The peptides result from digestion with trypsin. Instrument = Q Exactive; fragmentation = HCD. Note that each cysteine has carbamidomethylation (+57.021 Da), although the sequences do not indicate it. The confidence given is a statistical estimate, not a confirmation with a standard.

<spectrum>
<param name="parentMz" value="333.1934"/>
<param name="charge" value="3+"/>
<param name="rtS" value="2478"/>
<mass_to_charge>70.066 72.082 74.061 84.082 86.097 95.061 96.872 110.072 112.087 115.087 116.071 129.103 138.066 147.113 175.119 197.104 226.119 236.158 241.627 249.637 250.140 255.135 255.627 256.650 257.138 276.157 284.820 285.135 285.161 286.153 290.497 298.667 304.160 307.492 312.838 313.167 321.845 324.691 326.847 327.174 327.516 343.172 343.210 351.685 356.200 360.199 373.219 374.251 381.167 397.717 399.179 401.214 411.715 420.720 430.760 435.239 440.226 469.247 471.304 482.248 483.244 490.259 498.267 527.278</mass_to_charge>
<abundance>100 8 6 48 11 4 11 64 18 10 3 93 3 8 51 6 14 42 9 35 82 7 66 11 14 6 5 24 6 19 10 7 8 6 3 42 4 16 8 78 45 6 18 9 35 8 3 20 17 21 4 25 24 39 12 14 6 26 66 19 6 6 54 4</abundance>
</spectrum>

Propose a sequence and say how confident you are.
HFNKPARK
Reliability: 0.90

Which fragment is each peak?
70.066 (immonium P); 74.061 (y1 2+); 84.082 (immonium K-NH3); 110.072 (immonium H); 112.087 (immonium R-NH3); 129.103 (y1-H2O); 147.113 (y1); 236.158 (y4 2+); 255.135 (b4-H2O 2+); 255.627 (b4-NH3 2+); 257.138 (a2); 285.135 (b2); 327.516 (prec-NH3 3+); 374.251 (y3); 381.167 (b3-H2O); 399.179 (b3); 430.760 (y7 2+); 471.304 (y4); 527.278 (b4)

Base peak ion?
The ion immonium P gives the peak at m/z 70.066; it corresponds to the immonium ion of proline.

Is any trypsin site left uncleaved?
Missed sites: 1, after R7.